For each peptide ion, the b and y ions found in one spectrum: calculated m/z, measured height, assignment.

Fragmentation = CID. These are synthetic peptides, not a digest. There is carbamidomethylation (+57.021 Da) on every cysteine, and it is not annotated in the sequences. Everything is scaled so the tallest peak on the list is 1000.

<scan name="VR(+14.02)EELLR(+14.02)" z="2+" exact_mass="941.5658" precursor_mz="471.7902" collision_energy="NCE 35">
<MZ>189.1346 270.1924 302.2187 321.1845 377.7265 399.2350 415.3027 422.2560 528.2776 544.3453 641.3617 673.3879 754.4457</MZ>
<int>570 60 60 10 20 70 420 50 360 190 290 630 1000</int>
<annotation>"y_1" "b_2" "y_2" "b_5^2" "b_6^2" "b_3" "y_3" "y_6^2" "b_4" "y_4" "b_5" "y_5" "b_6"</annotation>
</scan>

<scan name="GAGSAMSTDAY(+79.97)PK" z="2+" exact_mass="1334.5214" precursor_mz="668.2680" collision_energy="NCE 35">
<MZ>244.1656 273.1194 344.1565 387.6571 431.1731 475.1969 487.1952 496.6934 532.2119 558.2324 562.2289 575.7280 604.2387 639.7573 663.2767 673.2593 774.3069 778.3036 849.3407 861.3390 992.3795 1063.4166 1092.3704 1150.4486 1189.4231 1207.4701</MZ>
<int>270 60 100 10 20 160 370 50 40 230 70 110 360 110 10 20 280 100 160 1000 770 350 460 50 30 50</int>
<annotation>"y_2" "b_4" "b_5" "y_6^2" "y_7^2" "b_6" "y_3" "y_8^2" "y_9^2" "y_4" "b_7" "y_10^2" "y_11^2" "y_12^2" "b_8" "y_5" "y_6" "b_9" "b_10" "y_7" "y_8" "y_9" "b_11" "y_10" "b_12" "y_11"</annotation>
</scan>

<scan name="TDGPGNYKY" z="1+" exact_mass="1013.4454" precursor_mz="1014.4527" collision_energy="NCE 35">
<MZ>473.2395 542.2205 587.2824 644.3038 705.2839 741.3566 798.3781 833.3788</MZ>
<int>20 20 20 10 90 80 1000 70</int>
<annotation>"y_3" "b_6" "y_4" "y_5" "b_7" "y_6" "y_7" "b_8"</annotation>
</scan>

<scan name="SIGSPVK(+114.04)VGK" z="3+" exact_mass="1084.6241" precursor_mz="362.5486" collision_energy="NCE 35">
<MZ>201.1234 204.1343 273.1739 303.2027 345.1768 371.2345 392.2216 414.7505 441.7558 442.2296 443.2613 545.3406</MZ>
<int>150 40 10 90 20 170 40 10 10 50 1000 50</int>
<annotation>"b_2" "y_2" "y_4^2" "y_3" "b_4" "y_6^2" "b_7^2" "y_7^2" "b_8^2" "b_5" "y_8^2" "y_4"</annotation>
</scan>